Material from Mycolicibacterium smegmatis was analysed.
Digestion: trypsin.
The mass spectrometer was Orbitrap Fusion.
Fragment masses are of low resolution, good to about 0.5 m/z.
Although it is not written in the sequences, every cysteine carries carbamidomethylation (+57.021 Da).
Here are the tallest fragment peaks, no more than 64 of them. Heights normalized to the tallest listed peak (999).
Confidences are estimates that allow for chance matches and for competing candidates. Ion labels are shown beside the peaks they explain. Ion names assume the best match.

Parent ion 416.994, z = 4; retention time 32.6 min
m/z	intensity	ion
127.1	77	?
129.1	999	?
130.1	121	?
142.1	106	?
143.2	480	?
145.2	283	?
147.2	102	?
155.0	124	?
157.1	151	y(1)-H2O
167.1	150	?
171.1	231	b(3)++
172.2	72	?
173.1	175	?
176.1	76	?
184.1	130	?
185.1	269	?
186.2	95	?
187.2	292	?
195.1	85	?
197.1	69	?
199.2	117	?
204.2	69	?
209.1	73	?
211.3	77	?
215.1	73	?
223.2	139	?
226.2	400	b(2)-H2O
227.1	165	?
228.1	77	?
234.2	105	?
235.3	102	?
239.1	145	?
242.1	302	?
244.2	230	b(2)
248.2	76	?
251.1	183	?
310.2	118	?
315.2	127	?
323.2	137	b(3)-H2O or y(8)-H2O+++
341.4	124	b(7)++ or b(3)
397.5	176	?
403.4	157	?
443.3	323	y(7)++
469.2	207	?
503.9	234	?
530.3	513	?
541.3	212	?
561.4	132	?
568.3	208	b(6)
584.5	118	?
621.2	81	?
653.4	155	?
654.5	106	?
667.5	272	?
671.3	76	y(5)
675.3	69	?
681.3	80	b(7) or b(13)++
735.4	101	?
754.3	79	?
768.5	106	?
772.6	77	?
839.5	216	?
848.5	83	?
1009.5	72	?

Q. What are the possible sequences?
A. SRPGVALVTLNRPER, probability 99%

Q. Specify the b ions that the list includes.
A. b2, b3 and b6.

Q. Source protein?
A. Enoyl-CoA hydratase (echA12, I7G1B9), residues 15 to 29; it is shared, with other genes numbering 1.

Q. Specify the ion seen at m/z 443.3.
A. That peak, m/z 443.3, is y(7)++: the last 7 residues (TLNRPER), charge 2+.

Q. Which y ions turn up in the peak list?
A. y5 and y7.